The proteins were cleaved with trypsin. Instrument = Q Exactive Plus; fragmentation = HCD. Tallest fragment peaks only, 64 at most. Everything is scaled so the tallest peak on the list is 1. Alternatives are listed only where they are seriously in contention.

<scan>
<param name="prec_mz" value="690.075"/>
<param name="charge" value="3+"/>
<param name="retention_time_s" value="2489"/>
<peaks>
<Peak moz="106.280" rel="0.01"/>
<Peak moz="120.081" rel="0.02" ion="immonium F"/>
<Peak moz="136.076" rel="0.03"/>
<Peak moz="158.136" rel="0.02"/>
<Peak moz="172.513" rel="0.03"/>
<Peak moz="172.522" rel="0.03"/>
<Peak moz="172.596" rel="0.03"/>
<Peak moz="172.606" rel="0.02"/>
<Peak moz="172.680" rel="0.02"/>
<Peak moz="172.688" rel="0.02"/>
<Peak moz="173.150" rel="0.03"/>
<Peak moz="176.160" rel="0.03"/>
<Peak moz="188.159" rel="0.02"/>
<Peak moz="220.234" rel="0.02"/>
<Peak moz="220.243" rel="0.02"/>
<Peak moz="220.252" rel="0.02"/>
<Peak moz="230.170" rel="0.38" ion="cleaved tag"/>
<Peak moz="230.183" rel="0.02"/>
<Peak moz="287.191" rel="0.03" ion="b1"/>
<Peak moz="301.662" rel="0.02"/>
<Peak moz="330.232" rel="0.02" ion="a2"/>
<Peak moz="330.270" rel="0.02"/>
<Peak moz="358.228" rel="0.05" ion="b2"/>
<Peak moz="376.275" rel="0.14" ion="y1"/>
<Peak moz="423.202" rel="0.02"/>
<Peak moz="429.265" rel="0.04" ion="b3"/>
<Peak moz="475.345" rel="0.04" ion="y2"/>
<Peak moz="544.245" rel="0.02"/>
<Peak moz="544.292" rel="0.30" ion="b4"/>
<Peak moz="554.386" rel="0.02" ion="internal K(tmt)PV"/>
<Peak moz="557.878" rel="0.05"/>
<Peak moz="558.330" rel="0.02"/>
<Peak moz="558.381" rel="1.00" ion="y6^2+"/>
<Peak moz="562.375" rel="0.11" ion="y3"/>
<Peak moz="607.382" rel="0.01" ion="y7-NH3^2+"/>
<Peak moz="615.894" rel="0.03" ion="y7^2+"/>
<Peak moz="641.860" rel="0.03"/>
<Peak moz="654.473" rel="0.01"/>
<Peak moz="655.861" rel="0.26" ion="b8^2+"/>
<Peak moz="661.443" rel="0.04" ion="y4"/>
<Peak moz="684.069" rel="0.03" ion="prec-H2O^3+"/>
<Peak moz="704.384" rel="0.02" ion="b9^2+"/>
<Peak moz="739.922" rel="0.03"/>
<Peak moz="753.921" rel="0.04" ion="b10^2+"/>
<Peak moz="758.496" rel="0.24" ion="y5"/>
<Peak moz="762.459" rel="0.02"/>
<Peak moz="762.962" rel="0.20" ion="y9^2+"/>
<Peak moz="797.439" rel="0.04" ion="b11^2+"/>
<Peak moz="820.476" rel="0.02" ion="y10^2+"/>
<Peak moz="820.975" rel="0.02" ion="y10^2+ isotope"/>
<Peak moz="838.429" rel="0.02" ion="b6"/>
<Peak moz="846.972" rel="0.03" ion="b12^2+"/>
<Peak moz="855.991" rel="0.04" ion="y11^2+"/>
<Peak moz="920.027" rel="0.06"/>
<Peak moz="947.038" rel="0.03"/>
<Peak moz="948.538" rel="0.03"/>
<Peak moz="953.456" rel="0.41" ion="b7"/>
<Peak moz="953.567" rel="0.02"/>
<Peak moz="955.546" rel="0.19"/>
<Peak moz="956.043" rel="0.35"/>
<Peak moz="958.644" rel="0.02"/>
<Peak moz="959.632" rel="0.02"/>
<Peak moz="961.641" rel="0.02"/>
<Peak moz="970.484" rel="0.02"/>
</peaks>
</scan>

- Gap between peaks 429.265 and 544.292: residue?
  It works out to 115.027, which fits aspartate (D) (residue mass 115.027).

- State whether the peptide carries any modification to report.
  Yes, the following: a TMT 6/10/11-plex tag on the N-terminus, a TMT 6/10/11-plex tag on K8 and a TMT 6/10/11-plex tag on K13.

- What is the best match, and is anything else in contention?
  (tmt)-GAADFFDK(tmt)PVSVK(tmt), probability 99%

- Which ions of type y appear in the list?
  y1, y2, y3, y4, y5, y6, y7, y9, y10 and y11.

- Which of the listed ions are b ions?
  b1, b2, b3, b4, b6, b7, b8, b9, b10, b11 and b12.

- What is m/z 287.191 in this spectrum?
  The ion at m/z 287.191 is b1, corresponding to the first residue (G), charge 1+.

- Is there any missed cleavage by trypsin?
  Count: 0.